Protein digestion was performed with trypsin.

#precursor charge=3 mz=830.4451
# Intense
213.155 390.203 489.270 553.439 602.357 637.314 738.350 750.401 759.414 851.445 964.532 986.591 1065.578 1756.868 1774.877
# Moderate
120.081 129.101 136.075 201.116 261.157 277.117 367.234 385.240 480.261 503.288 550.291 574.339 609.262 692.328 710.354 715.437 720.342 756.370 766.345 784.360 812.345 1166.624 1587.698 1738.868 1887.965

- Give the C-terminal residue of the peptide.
  K, that is, lysine.

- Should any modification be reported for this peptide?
  Modifications to report: none.

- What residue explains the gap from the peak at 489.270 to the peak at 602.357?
  The interval measures 113.087 and matches leucine or isoleucine (L/I), residue mass 113.084.

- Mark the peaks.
  - y2+ +NK, 261.157
- y6+, 637.314
- y7+ +L, 750.401
- y8+ +T, 851.445
- y9+ +I, 964.532
- y10+ +T, 1065.578
- y11+ +T, 1166.624
- y17+, 1774.877
- y18+ +I, 1887.965
- b4+, 489.270
- b5+ +I, 602.357
- b6+ +I, 715.437
- y1-H2O+, 129.101
- y17-H2O+, 1756.868
- internal FE, 277.117
- internal LFE, 390.203
- internal LFEI, 503.288
- internal PNGPNE, 609.262
- F immonium, 120.081

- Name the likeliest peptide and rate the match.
  - VLFEIIPNGPNETTITLSSTTNK 99%

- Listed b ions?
  b4, b5 and b6.

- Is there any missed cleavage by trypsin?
  Missed sites: 0.